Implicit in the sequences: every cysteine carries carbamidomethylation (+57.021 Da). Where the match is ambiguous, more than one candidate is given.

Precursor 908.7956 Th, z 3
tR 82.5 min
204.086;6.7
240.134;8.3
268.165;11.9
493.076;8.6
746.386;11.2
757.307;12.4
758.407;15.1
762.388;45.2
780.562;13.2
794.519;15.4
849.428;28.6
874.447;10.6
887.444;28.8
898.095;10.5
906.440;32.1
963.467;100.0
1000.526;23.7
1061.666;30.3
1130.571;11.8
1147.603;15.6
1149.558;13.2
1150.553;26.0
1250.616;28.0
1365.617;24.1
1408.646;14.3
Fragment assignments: 240.134 = b(3)-H2O+ | 762.388 = y(7)+ | 849.428 = y(8)+ | 887.444 = b(10)+ | 906.440 = y(9)+ | 963.467 = y(10)+ | 1000.526 = b(11)+ | 1147.603 = b(12)+ | 1149.558 = y(11)+ | 1250.616 = y(12)+ | 1365.617 = y(13)+
Peptide: ISGLDTSGGVLFLVDTWGGSPFNAASR - 0.90
Modifications: none; Chemical formula: C122H186N32O39; Matched intensity: 64%; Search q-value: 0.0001; Observed mass: 2723.365 Da; Order taken from the database: I1-V10, L13-V14, P21-R27

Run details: Enzymatic digestion was performed using trypsin. The spectra come from Q Exactive HF, and fragmentation was by HCD.